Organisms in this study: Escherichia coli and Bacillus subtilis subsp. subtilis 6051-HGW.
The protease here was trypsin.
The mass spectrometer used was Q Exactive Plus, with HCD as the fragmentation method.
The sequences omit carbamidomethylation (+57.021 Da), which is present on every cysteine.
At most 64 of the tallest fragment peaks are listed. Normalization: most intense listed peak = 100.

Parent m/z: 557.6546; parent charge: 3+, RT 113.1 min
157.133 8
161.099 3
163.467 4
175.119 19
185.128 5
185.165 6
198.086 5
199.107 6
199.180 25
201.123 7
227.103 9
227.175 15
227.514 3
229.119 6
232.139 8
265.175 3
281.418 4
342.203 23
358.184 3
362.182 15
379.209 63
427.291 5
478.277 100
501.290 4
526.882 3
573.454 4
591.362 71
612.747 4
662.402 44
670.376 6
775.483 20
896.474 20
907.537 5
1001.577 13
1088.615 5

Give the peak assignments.
175.12 -> y_1 +R; 232.14 -> y_2 +G; 379.21 -> y_3 +F; 478.28 -> y_4 +V; 591.36 -> y_5 +I; 662.40 -> y_6 +A; 775.48 -> y_7 +L; 1001.58 -> y_9 +PE; 501.29 -> y_9^2; 1088.62 -> y_10 +S; 227.18 -> b_2 +LL; 342.20 -> b_3 +D; 670.38 -> b_6 +IQS; 896.47 -> b_8 +PE; 362.18 -> y_3-17; 199.18 -> a_2; 157.13 -> int LA-28; 185.13 -> int LA; 199.11 -> int PE-28; 201.12 -> int LD-28; 227.10 -> int PE; 229.12 -> int LD

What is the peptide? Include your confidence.
LLDIQSPELAIVFGR
How sure: almost certain
Other possibilities: none close

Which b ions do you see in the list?
b2, b3, b6 and b8.

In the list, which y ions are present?
y1, y2, y3, y4, y5, y6, y7, y9 and y10.